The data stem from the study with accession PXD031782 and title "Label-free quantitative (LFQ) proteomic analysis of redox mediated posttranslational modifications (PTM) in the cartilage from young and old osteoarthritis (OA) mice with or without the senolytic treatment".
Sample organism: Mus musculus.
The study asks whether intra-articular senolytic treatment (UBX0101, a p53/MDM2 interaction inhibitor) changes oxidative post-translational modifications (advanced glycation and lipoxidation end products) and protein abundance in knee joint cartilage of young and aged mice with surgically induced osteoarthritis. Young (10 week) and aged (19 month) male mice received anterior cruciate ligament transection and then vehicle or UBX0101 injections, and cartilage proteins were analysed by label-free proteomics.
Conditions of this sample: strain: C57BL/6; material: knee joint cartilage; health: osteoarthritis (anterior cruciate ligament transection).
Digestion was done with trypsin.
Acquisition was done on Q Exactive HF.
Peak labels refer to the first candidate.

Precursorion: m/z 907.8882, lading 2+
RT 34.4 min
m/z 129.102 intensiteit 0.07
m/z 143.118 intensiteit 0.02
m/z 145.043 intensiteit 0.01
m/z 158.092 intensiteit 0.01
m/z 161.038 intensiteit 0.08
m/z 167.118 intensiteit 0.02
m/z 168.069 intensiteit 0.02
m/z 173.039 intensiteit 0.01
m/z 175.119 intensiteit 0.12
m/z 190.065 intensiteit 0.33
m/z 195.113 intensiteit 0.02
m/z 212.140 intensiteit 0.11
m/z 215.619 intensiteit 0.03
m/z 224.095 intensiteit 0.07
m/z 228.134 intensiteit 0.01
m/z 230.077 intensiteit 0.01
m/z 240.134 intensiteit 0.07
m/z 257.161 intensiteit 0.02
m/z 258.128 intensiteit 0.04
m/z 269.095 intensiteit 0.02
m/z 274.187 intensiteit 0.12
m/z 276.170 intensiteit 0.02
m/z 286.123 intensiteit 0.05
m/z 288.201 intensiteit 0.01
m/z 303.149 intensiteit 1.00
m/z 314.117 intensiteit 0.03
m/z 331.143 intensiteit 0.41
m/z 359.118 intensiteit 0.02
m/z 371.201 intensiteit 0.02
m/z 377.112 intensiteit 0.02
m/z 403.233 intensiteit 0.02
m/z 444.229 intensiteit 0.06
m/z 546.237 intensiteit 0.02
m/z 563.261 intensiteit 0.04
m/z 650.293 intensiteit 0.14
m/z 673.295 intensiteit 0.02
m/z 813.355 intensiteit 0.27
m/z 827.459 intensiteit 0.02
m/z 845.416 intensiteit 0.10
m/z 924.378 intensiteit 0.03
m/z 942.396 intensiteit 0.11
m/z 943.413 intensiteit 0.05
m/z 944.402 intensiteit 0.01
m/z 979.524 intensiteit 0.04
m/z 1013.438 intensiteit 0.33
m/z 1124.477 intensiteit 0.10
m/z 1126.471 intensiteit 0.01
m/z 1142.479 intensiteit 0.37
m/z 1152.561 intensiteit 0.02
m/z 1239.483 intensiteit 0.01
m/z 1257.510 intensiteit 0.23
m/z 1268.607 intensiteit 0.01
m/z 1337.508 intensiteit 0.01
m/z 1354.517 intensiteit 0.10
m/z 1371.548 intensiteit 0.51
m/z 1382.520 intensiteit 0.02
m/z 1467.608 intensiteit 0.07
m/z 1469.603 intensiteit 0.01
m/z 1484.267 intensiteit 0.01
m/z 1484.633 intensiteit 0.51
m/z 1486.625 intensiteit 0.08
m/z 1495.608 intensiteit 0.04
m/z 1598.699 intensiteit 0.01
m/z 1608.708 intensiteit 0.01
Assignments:
y(1) +R: 175.119
y(2) +V: 274.187
y(3) +E: 403.233
y(4) +C[+57.0215]: 563.261
y(5) +S: 650.293
y(6) +Y: 813.355
y(7) +E: 942.396
y(8) +A: 1013.438
y(9) +E: 1142.479
y(10) +D: 1257.510
y(11) +N: 1371.548
y(12) +L: 1484.633
b(2) +[+57.0215]-C[+57.0215]L: 331.143
b(3) +L: 444.229
b(5) +ND: 673.295
y(1)-NH3: 158.092
y(2)-NH3: 257.161
y(4)-NH3: 546.237
y(9)-H2O: 1124.477
y(11)-NH3: 1354.517
y(12)-NH3: 1467.608
a(1): 190.065
a(2): 303.149
int LN: 228.134
int ND: 230.077
int NDE: 359.118
int SC[+57.0215]E: 377.112
Top candidate: [+57.0215]-C[+57.0215]LLNDEAEYSC[+57.0215]EVR - 0.40
Observed mass: 1813.762 Da